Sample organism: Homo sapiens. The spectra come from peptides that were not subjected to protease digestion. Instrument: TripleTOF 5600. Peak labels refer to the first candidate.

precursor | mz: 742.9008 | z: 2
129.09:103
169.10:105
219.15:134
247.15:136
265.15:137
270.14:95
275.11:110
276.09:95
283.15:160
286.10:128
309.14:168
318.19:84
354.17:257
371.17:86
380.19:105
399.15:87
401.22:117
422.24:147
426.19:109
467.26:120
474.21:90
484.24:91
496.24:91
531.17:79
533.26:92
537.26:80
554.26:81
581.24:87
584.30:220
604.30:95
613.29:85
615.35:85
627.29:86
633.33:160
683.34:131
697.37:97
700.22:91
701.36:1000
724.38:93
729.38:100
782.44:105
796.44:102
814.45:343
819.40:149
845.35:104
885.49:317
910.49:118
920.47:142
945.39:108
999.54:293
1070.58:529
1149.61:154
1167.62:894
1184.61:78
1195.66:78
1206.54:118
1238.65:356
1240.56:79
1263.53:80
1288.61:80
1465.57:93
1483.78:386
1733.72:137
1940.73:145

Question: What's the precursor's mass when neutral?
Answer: Neutral mass: 1483.787 Da; formula: (m/z − 1.00728) × 2.

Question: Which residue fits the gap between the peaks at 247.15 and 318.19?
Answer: The spacing of 71.04 matches alanine (A), whose residue mass is 71.04.

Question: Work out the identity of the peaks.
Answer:
| m/z | ion |
|---|---|
| 604.30 | y6 |
| 701.36 | y7 |
| 814.45 | y8 |
| 885.49 | y9 |
| 999.54 | y10 |
| 1070.58 | y11 |
| 1167.62 | y12 |
| 584.30 | y12^2 |
| 1238.65 | y13 |
| 247.15 | b2 |
| 318.19 | b3 |
| 1195.66 | b12 |
| 683.34 | y7-H2O |
| 796.44 | y8-H2O |
| 1149.61 | y12-H2O |
| 219.15 | a2 |
| 169.10 | internal AP |
| 467.26 | internal PANAL |

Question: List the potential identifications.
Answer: VFAPANALPARSEAA (confidence 99%)

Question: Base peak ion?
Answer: You are looking at y7 at m/z 701.36, which corresponds to the last 7 residues (PARSEAA), charge 1+.